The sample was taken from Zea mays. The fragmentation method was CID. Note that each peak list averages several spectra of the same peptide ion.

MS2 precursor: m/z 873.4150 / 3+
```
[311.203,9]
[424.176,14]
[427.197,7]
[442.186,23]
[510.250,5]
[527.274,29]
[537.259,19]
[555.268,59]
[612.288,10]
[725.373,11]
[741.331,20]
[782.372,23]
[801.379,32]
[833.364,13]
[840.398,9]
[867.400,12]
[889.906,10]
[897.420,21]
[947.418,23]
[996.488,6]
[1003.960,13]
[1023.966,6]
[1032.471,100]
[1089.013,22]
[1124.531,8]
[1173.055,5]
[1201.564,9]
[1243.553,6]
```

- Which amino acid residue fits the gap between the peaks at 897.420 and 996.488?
  Peak-to-peak difference 99.068; matches valine (V), residue mass 99.068.

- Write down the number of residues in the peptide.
  It contains 24 residues.

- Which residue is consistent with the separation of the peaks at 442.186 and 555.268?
  Peak-to-peak difference 113.082; matches leucine or isoleucine (L/I), residue mass 113.084.

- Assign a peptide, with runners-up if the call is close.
  SEGPAIGIDLGTTYSC(+57.02)VGVWQHDR
Confidence: 99%
Lower-ranked matches: none

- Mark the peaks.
  y18++ at 1032.471, b6 at 555.268, y22+++ at 801.379, a6 at 527.274, b5 at 442.186, y16++ at 947.418, y21+++ at 782.372, y19++ at 1089.013, y7 at 897.420, y5 at 741.331, b6-H2O at 537.259, b5-H2O at 424.176, y17++ at 1003.960, y14++ at 833.364, parent-H2O+++ at 867.400, b8 at 725.373, y15++ at 889.906, b7 at 612.288, y22++ at 1201.564, b9 at 840.398, y20++ at 1124.531, y3 at 427.197, y8 at 996.488, y10 at 1243.553, y21++ at 1173.055